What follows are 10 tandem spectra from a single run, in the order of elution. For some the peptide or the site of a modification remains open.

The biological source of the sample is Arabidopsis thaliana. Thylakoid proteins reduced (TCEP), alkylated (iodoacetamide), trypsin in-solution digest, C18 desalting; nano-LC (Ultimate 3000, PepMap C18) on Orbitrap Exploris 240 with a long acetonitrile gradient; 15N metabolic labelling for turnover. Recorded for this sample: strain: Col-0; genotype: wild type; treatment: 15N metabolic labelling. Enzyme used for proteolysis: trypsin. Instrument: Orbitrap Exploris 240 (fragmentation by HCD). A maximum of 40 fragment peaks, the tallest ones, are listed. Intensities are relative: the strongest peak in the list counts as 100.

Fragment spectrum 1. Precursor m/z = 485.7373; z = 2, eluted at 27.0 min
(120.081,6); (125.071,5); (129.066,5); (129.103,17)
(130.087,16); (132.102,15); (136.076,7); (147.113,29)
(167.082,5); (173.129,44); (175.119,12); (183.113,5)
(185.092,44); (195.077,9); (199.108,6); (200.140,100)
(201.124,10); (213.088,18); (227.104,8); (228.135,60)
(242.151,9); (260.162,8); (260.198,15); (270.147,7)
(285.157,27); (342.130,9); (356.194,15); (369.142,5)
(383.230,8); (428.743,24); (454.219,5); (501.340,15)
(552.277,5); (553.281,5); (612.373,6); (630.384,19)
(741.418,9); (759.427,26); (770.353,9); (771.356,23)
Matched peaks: 136.076 imm Y, 173.129 a2, 175.119 y1, 183.113 b2-H2O, 201.124 b2, 260.162 a3, 270.147 b3-H2O, 552.277 y4, 770.353 y6
Best candidate: SLSMVYN[+0.9840]R
Conf.: 0.45

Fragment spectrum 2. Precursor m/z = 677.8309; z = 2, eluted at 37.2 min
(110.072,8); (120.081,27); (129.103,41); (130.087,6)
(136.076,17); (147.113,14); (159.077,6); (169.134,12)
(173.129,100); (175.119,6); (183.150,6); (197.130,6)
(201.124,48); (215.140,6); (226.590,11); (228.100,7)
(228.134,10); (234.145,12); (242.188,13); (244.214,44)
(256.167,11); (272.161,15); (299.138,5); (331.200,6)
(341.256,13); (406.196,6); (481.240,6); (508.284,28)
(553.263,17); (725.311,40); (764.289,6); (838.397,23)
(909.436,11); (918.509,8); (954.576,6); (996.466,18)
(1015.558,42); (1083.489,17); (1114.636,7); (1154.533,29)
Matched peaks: 120.081 imm F, 129.103 y1-H2O, 130.087 y1-NH3, 147.113 y1, 159.077 int. AS, 173.129 a2, 201.124 b2, 234.145 y2, 272.161 b3, 406.196 y4, 553.263 y5, 725.311 y7, 838.397 y8, 909.436 y9, 996.466 y10, 1083.489 y11, 1154.533 y12
Best candidate: SIASSAIGDFGDSK
Conf.: 0.99
Calculated mass: 1353.6412 Da; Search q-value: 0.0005; Peptide ends: one end was not made by the enzyme

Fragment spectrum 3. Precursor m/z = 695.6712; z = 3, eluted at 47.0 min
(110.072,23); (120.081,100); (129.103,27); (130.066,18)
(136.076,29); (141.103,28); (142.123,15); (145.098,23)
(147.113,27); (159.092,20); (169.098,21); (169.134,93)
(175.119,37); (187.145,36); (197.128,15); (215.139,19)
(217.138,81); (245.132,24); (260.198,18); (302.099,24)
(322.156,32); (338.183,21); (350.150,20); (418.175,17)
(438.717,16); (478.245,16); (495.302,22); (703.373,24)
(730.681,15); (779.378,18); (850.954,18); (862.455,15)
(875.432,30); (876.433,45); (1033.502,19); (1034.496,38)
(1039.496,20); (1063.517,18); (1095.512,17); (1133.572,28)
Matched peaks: 136.076 imm Y, 175.119 y1, 217.138 a2, 245.132 b2, 1033.502 b9-H2O, 1034.496 y8, 1133.572 y9
Best candidate: LMEYGNMLVMEQ[+0.9840]ENVKR
Conf.: 0.30
Lower-ranked matches: LMEYGNMLVMEQEN[+0.9840]VKR (confidence 0.25)

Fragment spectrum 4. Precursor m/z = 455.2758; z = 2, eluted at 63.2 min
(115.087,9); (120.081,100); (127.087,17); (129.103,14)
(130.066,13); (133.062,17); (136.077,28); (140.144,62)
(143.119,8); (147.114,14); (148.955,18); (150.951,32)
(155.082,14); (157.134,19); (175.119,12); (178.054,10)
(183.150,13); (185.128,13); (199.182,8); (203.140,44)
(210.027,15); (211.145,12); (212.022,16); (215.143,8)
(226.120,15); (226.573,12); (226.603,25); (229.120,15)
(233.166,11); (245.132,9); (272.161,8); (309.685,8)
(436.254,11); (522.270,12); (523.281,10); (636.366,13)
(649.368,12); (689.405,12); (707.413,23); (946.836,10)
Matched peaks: 127.087 a2, 155.082 b2, 185.128 y2-H2O, 203.140 y2, 226.120 b3, 272.161 int. SLA, 436.254 b5, 523.281 b6, 636.366 b7, 689.405 b8-H2O, 707.413 b8
Best candidate: GPAPLSLALA
Conf.: 0.99
Calculated mass: 908.5331 Da; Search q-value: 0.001; Peptide ends: one end was not made by the enzyme

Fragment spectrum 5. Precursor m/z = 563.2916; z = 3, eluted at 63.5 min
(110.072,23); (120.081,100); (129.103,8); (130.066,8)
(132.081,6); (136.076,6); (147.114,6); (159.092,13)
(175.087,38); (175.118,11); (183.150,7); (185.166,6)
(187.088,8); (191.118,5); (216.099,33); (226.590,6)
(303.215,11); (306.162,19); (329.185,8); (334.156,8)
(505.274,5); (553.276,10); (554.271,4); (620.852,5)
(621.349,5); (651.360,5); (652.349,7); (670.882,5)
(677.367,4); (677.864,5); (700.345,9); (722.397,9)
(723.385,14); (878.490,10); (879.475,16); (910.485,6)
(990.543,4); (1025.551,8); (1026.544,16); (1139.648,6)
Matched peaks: 120.081 imm F, 159.092 imm W, 175.118 y1, 216.099 int. SQ, 303.215 y2, 306.162 a2, 329.185 int. SQI, 334.156 b2, 505.274 y4, 652.349 y5, 677.864 y12^2+, 723.385 y6, 879.475 y8, 1026.544 y9
Best candidate: FWSQIFGVAFSN[+0.9840]KR
Conf.: 0.95
Calculated mass: 1686.8518 Da; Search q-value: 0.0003

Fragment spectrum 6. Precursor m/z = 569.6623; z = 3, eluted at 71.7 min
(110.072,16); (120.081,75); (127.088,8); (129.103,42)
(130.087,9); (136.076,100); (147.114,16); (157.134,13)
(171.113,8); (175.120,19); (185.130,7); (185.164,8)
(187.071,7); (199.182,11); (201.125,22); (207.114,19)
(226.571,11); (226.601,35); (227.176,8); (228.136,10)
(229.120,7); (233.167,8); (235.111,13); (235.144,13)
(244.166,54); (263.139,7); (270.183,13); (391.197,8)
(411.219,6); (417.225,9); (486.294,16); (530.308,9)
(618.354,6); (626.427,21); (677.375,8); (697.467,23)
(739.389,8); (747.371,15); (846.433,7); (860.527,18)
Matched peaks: 120.081 imm F, 129.103 y1-H2O, 130.087 y1-NH3, 136.076 imm Y, 147.114 y1, 171.113 b2, 187.071 int. GE, 199.182 int. LL-CO, 207.114 int. SF-CO, 227.176 int. LL, 228.136 int. AGV, 235.111 int. SF, 235.144 int. VY-CO, 244.166 y2, 263.139 int. VY, 270.183 int. GVL, 391.197 int. SFGV, 626.427 y6, 697.467 y7, 747.371 b8, 846.433 b9, 860.527 y8
Best candidate: LGEGSFGVVYAGVLLPK isolated at M+1
Conf.: 0.90
Calculated mass: 1704.9451 Da; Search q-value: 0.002

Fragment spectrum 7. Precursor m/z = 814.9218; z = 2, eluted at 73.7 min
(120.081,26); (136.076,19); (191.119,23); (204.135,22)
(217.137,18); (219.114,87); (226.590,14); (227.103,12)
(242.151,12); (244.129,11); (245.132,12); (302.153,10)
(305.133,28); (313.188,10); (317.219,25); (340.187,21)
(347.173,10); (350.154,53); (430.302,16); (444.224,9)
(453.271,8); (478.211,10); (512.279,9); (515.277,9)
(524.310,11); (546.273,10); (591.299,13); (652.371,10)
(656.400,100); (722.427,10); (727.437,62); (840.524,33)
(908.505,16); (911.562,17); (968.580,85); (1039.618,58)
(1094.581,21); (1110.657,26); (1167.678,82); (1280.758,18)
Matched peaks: 136.076 imm Y, 244.129 b3, 722.427 y6, 908.505 y7, 1094.581 y8
Best candidate: SGVYQWWYTIGLR
Conf.: 0.70

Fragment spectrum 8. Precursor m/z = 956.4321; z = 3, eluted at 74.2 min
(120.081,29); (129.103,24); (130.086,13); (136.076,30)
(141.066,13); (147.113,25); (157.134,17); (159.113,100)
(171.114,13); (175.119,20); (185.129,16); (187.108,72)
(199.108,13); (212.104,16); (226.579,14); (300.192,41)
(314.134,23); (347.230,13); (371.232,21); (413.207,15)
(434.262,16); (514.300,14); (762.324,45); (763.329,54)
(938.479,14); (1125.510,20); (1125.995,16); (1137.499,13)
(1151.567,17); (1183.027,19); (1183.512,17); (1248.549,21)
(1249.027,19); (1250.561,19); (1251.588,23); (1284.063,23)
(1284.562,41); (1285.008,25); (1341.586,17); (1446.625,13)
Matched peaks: 120.081 imm F, 129.103 y1-H2O, 130.086 y1-NH3, 136.076 imm Y, 147.113 y1, 157.134 int. IA-CO, 159.113 a2, 171.114 int. GL, 185.129 int. IA, 187.108 b2, 300.192 b3, 347.230 y3, 371.232 b4, 434.262 y4, 1125.510 y19^2+, 1183.027 y20^2+, 1248.549 y21^2+, 1284.063 y22^2+, 1284.562 y22^2+ 13C, 1446.625 y12
Best candidate: SVIAMDGGLFEHYTQFSEC[+57.0215]MESSLK isolated at M+1
Conf.: 0.80
Lower-ranked matches: SVIAMDGGLFEHYTQ[+0.9840]FSEC[+57.0215]MESSLK (confidence 0.05)

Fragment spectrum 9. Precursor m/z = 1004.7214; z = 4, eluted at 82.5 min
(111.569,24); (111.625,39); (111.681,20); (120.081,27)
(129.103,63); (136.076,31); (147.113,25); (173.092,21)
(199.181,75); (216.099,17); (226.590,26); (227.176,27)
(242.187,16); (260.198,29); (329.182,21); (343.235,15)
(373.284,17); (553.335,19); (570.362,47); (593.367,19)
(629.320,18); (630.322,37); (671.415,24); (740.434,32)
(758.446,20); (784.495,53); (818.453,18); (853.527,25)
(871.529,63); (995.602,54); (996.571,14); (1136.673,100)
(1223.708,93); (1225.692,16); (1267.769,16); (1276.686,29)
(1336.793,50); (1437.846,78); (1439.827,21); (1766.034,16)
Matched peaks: no ion series assigned
Best candidate: none found

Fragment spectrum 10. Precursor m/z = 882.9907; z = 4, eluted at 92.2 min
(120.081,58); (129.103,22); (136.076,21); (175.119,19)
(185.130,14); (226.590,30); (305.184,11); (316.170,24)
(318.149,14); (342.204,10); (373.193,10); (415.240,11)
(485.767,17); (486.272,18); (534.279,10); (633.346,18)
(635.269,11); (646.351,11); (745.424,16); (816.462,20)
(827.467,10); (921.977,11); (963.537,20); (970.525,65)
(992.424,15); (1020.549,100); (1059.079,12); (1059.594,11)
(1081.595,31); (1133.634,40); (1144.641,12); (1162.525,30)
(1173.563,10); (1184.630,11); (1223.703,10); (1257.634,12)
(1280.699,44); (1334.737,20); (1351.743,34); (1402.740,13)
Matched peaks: 120.081 imm F, 175.119 y1, 342.204 int. LLD, 485.767 y8^2+, 486.272 y8^2+ 13C, 827.467 y14-NH3^2+, 970.525 y8, 1184.630 y10, 1402.740 b13
Best candidate: SFAQAQSLDKLNVKPDIFILLDVPDEILIDR isolated at M+3
Conf.: 0.50
Lower-ranked matches: SFAQAQSLDKLN[+0.9840]VKPDIFILLDVPDEILIDR isolated at M+2 (confidence 0.05)